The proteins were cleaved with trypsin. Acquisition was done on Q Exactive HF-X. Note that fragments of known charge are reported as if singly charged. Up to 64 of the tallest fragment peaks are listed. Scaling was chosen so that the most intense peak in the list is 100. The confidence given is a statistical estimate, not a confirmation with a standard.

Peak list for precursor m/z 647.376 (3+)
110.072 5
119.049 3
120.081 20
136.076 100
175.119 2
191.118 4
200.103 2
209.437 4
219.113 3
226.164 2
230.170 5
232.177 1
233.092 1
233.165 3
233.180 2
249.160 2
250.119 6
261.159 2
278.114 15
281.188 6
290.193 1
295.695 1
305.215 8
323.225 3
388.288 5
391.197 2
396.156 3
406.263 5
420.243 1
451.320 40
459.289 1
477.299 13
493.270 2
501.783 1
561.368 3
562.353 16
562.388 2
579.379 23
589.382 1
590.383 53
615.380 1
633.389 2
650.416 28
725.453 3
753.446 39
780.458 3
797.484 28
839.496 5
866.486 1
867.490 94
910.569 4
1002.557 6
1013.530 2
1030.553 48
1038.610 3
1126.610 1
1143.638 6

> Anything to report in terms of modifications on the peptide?
Yes. Mods: a TMTpro tag on the N-terminus and a TMTpro tag on K11.

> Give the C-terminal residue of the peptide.
K, that is, lysine.

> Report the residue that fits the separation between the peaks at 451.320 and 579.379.
The distance between the peaks is 128.059, which fits the residue mass of glutamine (Q), 128.059.

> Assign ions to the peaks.
451.320 [y1], 226.164 [y1^2+], 579.379 [y2], 290.193 [y2^2+], 650.416 [y3], 797.484 [y4], 910.569 [y5], 406.263 [b1], 477.299 [b2], 590.383 [b3], 753.446 [b4], 867.490 [b5], 1030.553 [b6], 1143.638 [b7], 561.368 [y2-18], 562.353 [y2-17], 633.389 [y3-17], 780.458 [y4-17], 459.289 [b2-18], 1013.530 [b6-17], 1126.610 [b7-17], 562.388 [a3], 725.453 [a4], 839.496 [a5], 1002.557 [a6], 191.118 [int FA-28], 200.103 [int AQ], 219.113 [int FA], 233.165 [int LF-28], 250.119 [int YN-28], 261.159 [int LF], 278.114 [int YN], 391.197 [int LYN], 120.081 [imm(F)], 136.076 [imm(Y)], 305.215 [intact tag]

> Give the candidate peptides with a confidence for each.
  (tmtpro)-TALYNYLFAQK(tmtpro) | very high

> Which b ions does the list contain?
b1, b2, b3, b4, b5, b6 and b7.

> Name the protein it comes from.
Nondiscriminating glutamyl-tRNA synthetase EARS2, mitochondrial (EARS2, A0A9F5N0L1), residues 11 to 21.

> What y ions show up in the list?
y1, y2, y3, y4 and y5.

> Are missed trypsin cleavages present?
No site was missed.